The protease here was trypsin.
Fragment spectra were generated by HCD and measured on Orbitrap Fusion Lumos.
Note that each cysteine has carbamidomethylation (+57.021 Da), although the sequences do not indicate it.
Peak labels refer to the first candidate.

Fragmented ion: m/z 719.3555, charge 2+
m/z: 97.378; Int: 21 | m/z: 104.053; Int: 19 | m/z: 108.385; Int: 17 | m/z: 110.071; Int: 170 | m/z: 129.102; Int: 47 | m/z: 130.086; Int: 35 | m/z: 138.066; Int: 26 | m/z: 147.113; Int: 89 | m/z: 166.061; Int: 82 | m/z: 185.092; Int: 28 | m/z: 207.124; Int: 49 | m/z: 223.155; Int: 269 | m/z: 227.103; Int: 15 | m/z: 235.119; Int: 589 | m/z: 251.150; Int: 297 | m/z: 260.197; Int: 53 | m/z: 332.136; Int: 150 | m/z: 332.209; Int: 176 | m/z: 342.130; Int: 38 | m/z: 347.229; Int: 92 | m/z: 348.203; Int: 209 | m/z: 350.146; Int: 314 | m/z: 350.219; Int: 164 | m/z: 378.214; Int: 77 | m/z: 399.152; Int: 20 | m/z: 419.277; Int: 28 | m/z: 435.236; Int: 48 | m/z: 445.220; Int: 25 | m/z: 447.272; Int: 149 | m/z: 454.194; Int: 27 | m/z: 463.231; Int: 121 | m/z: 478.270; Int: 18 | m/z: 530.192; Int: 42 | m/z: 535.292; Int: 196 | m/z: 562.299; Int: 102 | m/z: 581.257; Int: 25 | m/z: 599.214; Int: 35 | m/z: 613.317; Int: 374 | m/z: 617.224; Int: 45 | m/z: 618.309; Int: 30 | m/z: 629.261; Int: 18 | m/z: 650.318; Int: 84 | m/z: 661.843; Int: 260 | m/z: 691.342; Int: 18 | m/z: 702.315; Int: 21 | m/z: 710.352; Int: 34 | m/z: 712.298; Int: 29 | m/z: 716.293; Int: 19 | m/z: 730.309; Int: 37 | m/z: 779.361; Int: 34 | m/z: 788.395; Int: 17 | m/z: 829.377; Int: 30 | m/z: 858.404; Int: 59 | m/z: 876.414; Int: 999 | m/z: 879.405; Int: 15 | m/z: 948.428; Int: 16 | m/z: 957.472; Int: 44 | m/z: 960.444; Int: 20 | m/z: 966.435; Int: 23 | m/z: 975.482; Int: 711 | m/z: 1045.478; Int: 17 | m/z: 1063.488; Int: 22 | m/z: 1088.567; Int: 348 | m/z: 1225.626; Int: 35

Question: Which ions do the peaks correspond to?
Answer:
  876.414 y8
  975.482 y9
  235.119 internal-PH
  613.317 y11++
  1088.567 y10
  350.146 b3
  251.150 internal-HI
  223.155 internal-HI-CO
  661.843 y12++
  348.203 internal-PHI
  535.292 y5
  110.071 immonium H
  350.219 internal-HIV
  332.136 b3-H2O
  447.272 internal-PHIV
  463.231 b4
  562.299 b5
  347.229 y3
  147.113 y1
  650.318 y6
  858.404 y8-H2O
  260.197 y2
  207.124 internal-PH-CO
  435.236 a4
  129.102 y1-H2O
  617.224 internal-PEDGMS
  957.472 y9-H2O
  530.192 internal-PEDGM
  342.130 internal-PED
  1225.626 y11
  130.086 y1-NH3
  710.352 p-H2O++
  779.361 y7
  185.092 a2
  445.220 b4-H2O
  399.152 internal-PEDG
  960.444 b9
  104.053 immonium M
  478.270 y4
  788.395 b7
  227.103 internal-PE

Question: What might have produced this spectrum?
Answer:
- DPHIVPEDGMSLK: 99%

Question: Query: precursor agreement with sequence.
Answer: Calculated m/z: 719.3558; error: -0.4 ppm.

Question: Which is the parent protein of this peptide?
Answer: Uncharacterized protein (CTM46_01885, A0A2D3LI64), residues 60 to 72 (not unique: other genes encoding it, 4).

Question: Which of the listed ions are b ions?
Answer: b3, b4, b5, b7 and b9.

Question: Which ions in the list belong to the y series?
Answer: y1, y2, y3, y4, y5, y6, y7, y8, y9, y10, y11 and y12.